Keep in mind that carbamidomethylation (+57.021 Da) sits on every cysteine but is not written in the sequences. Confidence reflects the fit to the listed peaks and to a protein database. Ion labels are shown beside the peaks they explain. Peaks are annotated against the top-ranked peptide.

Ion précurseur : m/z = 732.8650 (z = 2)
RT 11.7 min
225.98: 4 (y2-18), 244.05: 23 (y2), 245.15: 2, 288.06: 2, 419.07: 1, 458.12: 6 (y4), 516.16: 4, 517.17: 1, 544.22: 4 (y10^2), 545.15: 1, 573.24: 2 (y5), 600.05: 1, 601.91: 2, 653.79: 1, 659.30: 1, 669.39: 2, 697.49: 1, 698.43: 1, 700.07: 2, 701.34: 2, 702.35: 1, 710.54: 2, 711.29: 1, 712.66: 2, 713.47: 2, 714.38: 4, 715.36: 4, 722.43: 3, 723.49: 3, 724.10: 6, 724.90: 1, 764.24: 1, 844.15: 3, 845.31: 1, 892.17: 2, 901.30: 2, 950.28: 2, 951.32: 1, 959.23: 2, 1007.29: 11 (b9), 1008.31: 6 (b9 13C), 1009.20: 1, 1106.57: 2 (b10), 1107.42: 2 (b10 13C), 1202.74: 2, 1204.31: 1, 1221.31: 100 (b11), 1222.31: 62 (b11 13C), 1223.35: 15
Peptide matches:
  VYDGESLKDVDPK: firm
Chemical formula: C64H101N15O24 | Theoretical neutral mass: 1463.7144 Da | Cleavages seen: 5 of 12 | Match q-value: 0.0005 | Observed mass: 1463.715 Da | Order not fixed by the main ion series: V1-D3, G4-K8, P12-K13

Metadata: Proteins were subjected to digestion with trypsin. MS used: LTQ Orbitrap. The fragment scans are low resolution (about ±0.5 m/z).